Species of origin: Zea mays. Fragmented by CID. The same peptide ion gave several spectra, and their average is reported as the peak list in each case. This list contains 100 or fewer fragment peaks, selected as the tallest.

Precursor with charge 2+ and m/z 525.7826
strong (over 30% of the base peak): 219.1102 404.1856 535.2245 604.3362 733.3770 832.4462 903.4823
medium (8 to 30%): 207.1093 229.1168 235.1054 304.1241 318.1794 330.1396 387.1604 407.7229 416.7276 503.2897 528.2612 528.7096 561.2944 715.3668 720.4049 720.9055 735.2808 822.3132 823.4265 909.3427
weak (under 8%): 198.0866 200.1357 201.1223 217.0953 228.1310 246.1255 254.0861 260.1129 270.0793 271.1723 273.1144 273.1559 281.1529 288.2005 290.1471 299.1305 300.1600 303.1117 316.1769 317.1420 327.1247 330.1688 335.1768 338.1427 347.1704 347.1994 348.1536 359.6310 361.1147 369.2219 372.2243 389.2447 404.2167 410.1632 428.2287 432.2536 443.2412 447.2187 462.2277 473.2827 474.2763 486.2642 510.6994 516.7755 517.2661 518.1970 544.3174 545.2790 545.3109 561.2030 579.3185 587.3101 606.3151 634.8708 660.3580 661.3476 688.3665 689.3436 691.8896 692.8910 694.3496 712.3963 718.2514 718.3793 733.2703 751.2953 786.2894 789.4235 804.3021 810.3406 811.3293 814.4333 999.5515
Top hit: FAVETNTLR
Estimated confidence: secure
Modifications: none | Calculated mass: 1049.5506 Da | Share of listed intensity explained: 47% | Bonds covered: 7 of 8 | Order not fixed by the main ion series: L8-R9
Marked peaks: 288.2005 is y2 | 389.2447 is y3 | 503.2897 is y4 | 604.3362 is y5 | 733.3770 is y6 | 832.4462 is y7 | 416.7276 is y7^2 | 903.4823 is y8 | 219.1102 is b2 | 318.1794 is b3 | 447.2187 is b4 | 271.1723 is y2-NH3 | 372.2243 is y3-NH3 | 486.2642 is y4-NH3 | 587.3101 is y5-NH3 | 715.3668 is y6-H2O | 814.4333 is y7-H2O | 407.7229 is y7-H2O^2 | 443.2412 is y8-H2O^2 | 516.7755 is parent-H2O^2 | 517.2661 is parent-NH3^2 | 201.1223 is internal VE-CO | 229.1168 is internal VE | 299.1305 is internal TNT-H2O | 317.1420 is internal TNT | 330.1688 is internal VET